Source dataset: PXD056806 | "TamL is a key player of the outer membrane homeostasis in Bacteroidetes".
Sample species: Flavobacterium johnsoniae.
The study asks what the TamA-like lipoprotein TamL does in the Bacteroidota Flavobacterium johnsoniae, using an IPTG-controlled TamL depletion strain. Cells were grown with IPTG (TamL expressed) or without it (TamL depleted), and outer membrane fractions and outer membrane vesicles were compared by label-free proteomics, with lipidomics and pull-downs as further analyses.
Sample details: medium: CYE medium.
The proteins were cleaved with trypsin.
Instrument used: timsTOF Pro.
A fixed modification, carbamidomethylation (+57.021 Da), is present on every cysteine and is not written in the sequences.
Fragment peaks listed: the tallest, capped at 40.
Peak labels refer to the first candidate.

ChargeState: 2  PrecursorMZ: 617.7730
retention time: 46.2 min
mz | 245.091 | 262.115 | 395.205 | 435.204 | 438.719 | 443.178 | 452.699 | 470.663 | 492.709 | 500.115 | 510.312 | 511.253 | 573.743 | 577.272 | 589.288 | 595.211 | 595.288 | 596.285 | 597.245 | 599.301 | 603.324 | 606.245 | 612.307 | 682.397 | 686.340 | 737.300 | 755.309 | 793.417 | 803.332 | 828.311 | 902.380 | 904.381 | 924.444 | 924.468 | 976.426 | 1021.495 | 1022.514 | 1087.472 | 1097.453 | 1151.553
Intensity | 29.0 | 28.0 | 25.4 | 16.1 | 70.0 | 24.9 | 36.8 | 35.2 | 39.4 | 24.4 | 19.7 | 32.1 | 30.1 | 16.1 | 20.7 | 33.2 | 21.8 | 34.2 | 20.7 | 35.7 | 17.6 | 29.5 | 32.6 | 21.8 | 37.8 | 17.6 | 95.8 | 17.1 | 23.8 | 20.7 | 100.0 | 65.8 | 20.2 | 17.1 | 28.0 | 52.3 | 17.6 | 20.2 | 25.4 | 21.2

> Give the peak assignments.
395.205: y3; 595.288: y5; 755.309: y6; 902.380: y7; 1087.472: y9; 262.115: b2; 577.272: y5-H2O; 737.300: y6-H2O; 443.178: y7-NH3++; 245.091: b2-NH3

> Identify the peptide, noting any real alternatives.
FNAFCAEYGR (prob. 0.99)

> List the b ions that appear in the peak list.
b2.

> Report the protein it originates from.
Diaminopimelate decarboxylase (lysA, A0A1M5PYZ0), residues 243 to 252.

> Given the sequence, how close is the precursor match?
That is an error of +6.3 ppm, since the calculated m/z is 617.7691.

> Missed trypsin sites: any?
None were missed.